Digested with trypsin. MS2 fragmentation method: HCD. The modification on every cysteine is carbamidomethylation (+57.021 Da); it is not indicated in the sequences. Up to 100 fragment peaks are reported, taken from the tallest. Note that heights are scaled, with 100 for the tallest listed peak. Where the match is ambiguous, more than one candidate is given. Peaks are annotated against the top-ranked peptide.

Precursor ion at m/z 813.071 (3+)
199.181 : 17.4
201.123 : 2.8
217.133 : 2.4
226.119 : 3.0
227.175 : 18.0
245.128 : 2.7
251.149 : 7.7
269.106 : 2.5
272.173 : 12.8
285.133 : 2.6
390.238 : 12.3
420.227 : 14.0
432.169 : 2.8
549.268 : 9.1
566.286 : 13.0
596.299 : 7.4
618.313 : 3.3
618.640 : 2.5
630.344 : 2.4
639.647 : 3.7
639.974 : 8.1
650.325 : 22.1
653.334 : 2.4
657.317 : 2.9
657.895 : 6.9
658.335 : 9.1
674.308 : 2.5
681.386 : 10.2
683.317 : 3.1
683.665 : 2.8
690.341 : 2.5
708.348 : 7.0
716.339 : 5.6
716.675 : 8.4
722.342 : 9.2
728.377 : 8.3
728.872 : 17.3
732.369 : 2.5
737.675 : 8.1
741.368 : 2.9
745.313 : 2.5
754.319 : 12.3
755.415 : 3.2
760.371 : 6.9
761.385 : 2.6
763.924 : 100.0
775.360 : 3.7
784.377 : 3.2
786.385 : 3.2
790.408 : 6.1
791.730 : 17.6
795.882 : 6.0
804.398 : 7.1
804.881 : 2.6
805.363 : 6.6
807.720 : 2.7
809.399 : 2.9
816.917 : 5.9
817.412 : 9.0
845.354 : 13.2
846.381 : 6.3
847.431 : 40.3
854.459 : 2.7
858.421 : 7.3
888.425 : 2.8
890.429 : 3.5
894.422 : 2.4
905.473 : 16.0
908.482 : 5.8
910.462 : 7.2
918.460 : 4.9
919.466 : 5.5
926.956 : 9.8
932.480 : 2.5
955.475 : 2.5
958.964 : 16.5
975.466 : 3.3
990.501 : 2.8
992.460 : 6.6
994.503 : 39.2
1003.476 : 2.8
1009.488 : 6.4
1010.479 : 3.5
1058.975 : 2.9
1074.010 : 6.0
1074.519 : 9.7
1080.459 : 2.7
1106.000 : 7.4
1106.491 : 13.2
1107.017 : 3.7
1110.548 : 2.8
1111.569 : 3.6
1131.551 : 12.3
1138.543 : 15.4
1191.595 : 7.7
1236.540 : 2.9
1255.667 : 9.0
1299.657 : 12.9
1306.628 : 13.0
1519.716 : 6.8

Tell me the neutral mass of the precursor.
First m/z − 1.00728, then × 3: 2436.191 Da.

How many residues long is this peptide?
Peptide length = 20 residues.

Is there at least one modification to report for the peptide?
Yes (oxidation on M6).

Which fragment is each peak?
420.227 y3 +CLK
549.268 y4 +E
790.408 y6 +QL
847.431 y7 +G
994.503 y8 +F
1131.551 y9 +H
566.286 y9^2+
1299.657 y11 +PA
650.325 y11^2+
1519.716 y13 +GY
760.371 y13^2+
816.917 y14^2+ +L
890.429 y15^2+ +M[Oxidation]
958.964 y16^2+ +H
683.317 y17^3+ +M
1106.000 y18^2+ +Y
737.675 y18^3+
227.175 b2 +LL
390.238 b3 +Y
658.335 b5 +MH
805.363 b6 +M[Oxidation]
918.460 b7 +L
975.466 b8 +G
1138.543 b9 +Y
618.313 b10^2+ +P
1306.628 b11 +A
722.342 b12^2+ +H
795.882 b13^2+ +F
888.425 b15^2+ +GQ
1009.488 b17^2+ +LE
926.956 y16-CH4SO^2+
1074.010 y18-CH4SO^2+
854.459 b7-CH4SO
199.181 a2
630.344 a5
1110.548 a9
791.730 parent-CH4SO^3+
269.106 int MH
285.133 int HF
432.169 int YMH
817.412 y14^2+ isotope
919.466 b7 isotope
1074.519 y18-CH4SO^2+ isotope

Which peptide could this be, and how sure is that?
LLYMHM[Oxidation]LGYPAHFGQLECLK
Confidence: almost certain, 99%